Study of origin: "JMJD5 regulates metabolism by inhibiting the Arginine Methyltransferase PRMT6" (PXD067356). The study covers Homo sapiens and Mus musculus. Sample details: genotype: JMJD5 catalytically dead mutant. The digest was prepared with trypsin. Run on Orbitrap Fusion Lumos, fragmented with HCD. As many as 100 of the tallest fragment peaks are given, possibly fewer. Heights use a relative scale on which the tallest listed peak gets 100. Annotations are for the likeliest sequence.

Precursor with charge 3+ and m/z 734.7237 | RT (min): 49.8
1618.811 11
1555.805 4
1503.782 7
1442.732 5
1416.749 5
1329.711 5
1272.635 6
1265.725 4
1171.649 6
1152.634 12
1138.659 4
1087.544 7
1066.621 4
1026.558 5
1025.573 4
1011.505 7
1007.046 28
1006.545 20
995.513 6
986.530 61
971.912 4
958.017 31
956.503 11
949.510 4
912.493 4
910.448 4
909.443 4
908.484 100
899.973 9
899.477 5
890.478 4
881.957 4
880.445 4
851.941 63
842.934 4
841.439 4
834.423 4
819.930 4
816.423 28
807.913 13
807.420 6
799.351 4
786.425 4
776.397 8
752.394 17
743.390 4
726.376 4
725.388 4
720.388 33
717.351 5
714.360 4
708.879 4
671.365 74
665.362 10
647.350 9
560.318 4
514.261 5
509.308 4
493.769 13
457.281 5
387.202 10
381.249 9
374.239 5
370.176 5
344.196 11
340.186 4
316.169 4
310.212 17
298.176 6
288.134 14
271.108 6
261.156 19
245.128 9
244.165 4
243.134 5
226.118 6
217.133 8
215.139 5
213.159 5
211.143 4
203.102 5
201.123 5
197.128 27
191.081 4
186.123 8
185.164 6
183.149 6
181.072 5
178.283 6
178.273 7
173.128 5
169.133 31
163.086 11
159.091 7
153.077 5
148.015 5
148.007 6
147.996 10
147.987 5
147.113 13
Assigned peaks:
| m/z | ion |
|---|---|
| 147.113 | y1 |
| 261.156 | y2 |
| 374.239 | y3 |
| 560.318 | y4 |
| 647.350 | y5 |
| 776.397 | y6 |
| 986.530 | y8 |
| 493.769 | y8²⁺ |
| 1171.649 | y10 |
| 1329.711 | y12 |
| 665.362 | y12²⁺ |
| 1416.749 | y13 |
| 708.879 | y13²⁺ |
| 1503.782 | y14 |
| 752.394 | y14²⁺ |
| 816.423 | y15²⁺ |
| 851.941 | y16²⁺ |
| 908.484 | y17²⁺ |
| 958.017 | y18²⁺ |
| 1006.545 | y19²⁺ |
| 671.365 | y19³⁺ |
| 191.081 | b1 |
| 288.134 | b2 |
| 387.202 | b3 |
| 1555.805 | b15 |
| 743.390 | y14-H2O²⁺ |
| 807.420 | y15-H2O²⁺ |
| 807.913 | y15-NH3²⁺ |
| 842.934 | y16-H2O²⁺ |
| 899.477 | y17-H2O²⁺ |
| 899.973 | y17-NH3²⁺ |
| 949.510 | y18-NH3²⁺ |
| 163.086 | a1 |
| 169.133 | PV-CO internal |
| 183.149 | PL-CO internal |
| 185.164 | VL-CO internal |
| 186.123 | GK internal |
| 197.128 | PV internal |
| 211.143 | PL internal |
| 213.159 | VL internal |
| 215.139 | LE-CO internal |
| 243.134 | LE internal |
| 310.212 | PVL internal |
| 340.186 | PLE internal |
| 381.249 | PVLA internal |
| 509.308 | PVLAQ internal |
| 159.091 | imm. W |
| 1007.046 | y19²⁺ M+1 |
Top hit: [Carbamyl]-FPVLAQSSGTGKPLESWINK
P(correct): 60%